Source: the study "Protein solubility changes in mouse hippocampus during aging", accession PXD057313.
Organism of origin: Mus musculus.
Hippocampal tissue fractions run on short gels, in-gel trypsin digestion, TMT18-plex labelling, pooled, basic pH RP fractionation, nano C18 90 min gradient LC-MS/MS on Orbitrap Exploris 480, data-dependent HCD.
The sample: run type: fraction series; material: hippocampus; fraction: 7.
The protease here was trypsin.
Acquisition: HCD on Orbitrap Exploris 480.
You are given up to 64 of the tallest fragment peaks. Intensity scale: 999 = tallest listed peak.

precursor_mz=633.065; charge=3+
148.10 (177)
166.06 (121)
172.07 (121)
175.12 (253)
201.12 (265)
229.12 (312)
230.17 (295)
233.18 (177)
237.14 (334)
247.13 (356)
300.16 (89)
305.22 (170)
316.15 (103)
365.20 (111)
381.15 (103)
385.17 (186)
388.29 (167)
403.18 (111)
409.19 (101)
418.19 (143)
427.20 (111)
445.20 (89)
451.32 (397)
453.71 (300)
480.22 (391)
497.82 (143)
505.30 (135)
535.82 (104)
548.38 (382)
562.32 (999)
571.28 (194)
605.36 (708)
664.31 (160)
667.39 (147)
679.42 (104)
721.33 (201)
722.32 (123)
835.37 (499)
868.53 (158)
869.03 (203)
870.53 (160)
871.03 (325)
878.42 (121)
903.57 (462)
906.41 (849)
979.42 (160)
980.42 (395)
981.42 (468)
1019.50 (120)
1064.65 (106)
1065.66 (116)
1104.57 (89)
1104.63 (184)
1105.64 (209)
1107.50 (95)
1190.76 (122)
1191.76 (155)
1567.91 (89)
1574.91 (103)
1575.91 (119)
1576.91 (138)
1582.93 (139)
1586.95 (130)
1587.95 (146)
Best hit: (tmtpro)-QEK(tmtpro)PNQIK(tmtpro), 90%
Elemental formula: C66[13C]21H148N16[15N]6O23
Explained intensity: 16%
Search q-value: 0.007
Protein: Fatty acid CoA ligase Acsl3 (Acsl3, Q9CZW4)
Taxon: Mus musculus
Observed mass: 1896.173 Da
Stretches of unproven order: Q1-E2, P4-Q6
Fragment ions: y(1) = 451.32; y(5) = 903.57; b(2) = 562.32; b(3)^2 = 497.82; b(6)^2 = 667.39; whole tag = 305.22